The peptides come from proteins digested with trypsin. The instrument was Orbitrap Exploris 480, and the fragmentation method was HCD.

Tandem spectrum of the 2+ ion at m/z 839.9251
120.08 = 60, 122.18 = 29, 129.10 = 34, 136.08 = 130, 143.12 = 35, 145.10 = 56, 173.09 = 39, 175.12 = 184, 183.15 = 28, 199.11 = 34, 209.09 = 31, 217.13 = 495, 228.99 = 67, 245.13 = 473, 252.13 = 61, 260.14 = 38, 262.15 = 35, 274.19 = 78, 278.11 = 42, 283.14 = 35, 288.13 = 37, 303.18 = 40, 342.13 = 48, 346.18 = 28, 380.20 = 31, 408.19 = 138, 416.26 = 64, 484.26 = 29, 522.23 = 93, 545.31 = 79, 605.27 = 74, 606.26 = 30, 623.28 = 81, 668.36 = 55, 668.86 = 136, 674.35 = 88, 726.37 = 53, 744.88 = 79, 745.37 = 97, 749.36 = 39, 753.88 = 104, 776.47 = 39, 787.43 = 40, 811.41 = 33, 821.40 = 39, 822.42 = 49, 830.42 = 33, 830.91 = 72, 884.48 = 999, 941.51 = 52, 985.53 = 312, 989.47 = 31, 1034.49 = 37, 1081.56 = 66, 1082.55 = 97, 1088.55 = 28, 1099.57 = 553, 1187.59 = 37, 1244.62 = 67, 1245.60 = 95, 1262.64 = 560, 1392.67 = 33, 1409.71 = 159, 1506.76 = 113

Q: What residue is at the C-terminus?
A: R, arginine.

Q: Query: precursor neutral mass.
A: Taking the proton mass 1.00728 off the m/z and then multiplying by 2 gives 1677.836 Da.

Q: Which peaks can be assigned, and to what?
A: 120.08 is imm. F, 136.08 is imm. Y, 145.10 is a2, 173.09 is b2, 175.12 is y1, 199.11 is internal TP, 217.13 is internal PF-CO, 245.13 is internal PF, 252.13 is b3-H2O, 278.11 is internal YN, 303.18 is y2, 346.18 is internal TPF, 408.19 is internal PFY, 416.26 is y3, 484.26 is y8-H2O^2, 522.23 is internal PFYN, 545.31 is y4, 623.28 is internal PFYNT, 674.35 is y5, 744.88 is y12-H2O^2, 745.37 is y12-NH3^2, 753.88 is y12^2, 787.43 is y6, 884.48 is y7, 985.53 is y8, 1081.56 is y9-H2O, 1082.55 is y9-NH3, 1099.57 is y9, 1244.62 is y10-H2O, 1245.60 is y10-NH3, 1262.64 is y10, 1392.67 is y11-NH3, 1409.71 is y11, 1506.76 is y12

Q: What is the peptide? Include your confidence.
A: ATPFYNTPIEEIQR, 99%

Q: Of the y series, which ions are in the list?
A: y1, y2, y3, y4, y5, y6, y7, y8, y9, y10, y11 and y12.

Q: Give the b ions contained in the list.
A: b2.